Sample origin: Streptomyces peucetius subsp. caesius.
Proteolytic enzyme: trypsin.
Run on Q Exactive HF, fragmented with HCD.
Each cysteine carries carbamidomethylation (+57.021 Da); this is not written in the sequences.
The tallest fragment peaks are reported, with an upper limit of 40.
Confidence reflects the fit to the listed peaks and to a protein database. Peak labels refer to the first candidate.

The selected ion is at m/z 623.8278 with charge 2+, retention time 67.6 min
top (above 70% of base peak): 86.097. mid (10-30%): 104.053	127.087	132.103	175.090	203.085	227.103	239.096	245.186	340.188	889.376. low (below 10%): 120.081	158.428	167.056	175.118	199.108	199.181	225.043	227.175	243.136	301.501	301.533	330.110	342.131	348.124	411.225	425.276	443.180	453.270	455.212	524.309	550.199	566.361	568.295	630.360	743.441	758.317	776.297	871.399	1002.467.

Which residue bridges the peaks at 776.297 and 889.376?
That is a gap of 113.079, so it matches leucine or isoleucine (L/I) (residue mass 113.084).

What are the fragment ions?
132.103 → y1 +L
245.186 → y2 +L
203.085 → b2 +AM
550.199 → b5 +MTD
776.297 → b7 +PE
889.376 → b8 +L
1002.467 → b9 +L
227.175 → y2-H2O
175.090 → a2
199.108 → int(PE-CO)
227.103 → int(PE)
243.136 → int(EL)
330.110 → int(MTD-H2O)
340.188 → int(PEL)
342.131 → int(DPE)
348.124 → int(MTD)
443.180 → int(TDPE)
453.270 → int(PELL)
455.212 → int(DPEL)
86.097 → imm. L/I
104.053 → imm. M

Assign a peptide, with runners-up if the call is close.
AMMTDPELLLL 0.99

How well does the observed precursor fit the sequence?
The m/z should be 623.8247 in theory, so the error is +4.9 ppm.